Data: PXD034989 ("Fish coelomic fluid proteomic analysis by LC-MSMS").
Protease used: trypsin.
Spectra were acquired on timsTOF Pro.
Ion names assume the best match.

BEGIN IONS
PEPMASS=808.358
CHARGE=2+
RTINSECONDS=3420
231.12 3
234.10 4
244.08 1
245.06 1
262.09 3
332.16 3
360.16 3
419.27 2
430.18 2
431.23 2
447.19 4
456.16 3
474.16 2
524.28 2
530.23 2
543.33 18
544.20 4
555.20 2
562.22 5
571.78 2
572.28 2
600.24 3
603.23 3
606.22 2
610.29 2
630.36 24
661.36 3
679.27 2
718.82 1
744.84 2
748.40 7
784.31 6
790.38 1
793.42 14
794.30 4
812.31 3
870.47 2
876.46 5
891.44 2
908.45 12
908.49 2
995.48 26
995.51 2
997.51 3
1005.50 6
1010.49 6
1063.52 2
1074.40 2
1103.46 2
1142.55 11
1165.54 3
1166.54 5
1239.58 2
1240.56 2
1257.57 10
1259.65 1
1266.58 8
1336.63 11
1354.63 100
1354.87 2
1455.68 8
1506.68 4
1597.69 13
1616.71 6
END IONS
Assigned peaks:
- y5, 543.33
- y6 +S, 630.36
- y7 +Y, 793.42
- y8 +D, 908.45
- y9 +S, 995.48
- y10 +F, 1142.55
- y10 2+, 571.78
- y11 +D, 1257.57
- y12 +P, 1354.63
- y13 +T, 1455.68
- b2 +C(cam)T, 262.09
- b4 +PD, 474.16
- y11-NH3, 1240.56
- y12-H2O, 1336.63
- b2-H2O, 244.08
- PDF internal, 360.16
- PDFS internal, 447.19
- PDFSD internal, 562.22
Sequences that fit:
- C(cam)TPDFSDYSPTIGR - 99%
Formula: C69H102N18O25S
Theoretical neutral mass: 1614.6984 Da
Backbone bonds with an ion: 9 of 13
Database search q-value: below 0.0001
Neutral mass: 1614.701 Da
Order taken from the database: P10-R14
Further peaks fit a co-eluting peptide: FTVTC(cam)EQSGWTGIK [z=2] - y7 748.40, y8 876.46, y9 1005.50, y10 1165.54, y11 1266.58